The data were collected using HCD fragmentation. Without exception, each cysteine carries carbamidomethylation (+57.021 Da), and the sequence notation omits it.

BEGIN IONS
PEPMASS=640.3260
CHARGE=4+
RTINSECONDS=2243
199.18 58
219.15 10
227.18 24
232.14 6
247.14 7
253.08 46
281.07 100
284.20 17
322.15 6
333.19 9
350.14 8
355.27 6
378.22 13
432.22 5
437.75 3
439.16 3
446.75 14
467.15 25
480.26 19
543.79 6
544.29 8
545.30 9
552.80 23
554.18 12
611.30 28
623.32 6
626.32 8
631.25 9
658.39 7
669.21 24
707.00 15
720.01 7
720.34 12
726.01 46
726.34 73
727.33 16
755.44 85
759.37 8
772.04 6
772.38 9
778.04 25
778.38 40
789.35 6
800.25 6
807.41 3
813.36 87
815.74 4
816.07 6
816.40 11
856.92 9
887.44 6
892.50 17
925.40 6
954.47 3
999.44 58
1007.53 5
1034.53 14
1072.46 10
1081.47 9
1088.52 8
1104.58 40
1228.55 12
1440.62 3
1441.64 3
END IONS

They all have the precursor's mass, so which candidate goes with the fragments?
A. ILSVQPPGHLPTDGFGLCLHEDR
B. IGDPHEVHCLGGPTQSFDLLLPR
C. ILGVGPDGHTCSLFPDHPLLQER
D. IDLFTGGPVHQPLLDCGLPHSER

C, peptide ILGVGPDGHTCSLFPDHPLLQER.

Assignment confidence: very strong, 99%
Assigned peaks:
ion	m/z
a(2)	199.18
b(2)	227.18
b(3)	284.20
internal-PDH	350.14
y(6)²⁺	378.22
y(3)	432.22
y(7)-H2O²⁺	437.75
y(7)²⁺	446.75
y(9)-H2O²⁺	543.79
y(9)-H2O²⁺ M+1	544.29
y(4)	545.30
y(9)²⁺	552.80
y(10)²⁺	626.32
y(5)	658.39
y(18)³⁺	707.00
y(19)³⁺	726.01
y(19)³⁺ M+1	726.34
y(6)	755.44
y(21)³⁺	778.04
y(21)³⁺ M+1	778.38
y(22)³⁺	815.74
y(22)³⁺ M+1	816.07
y(14)²⁺	856.92
y(7)	892.50
y(8)	1007.53
y(19)²⁺	1088.52
y(9)	1104.58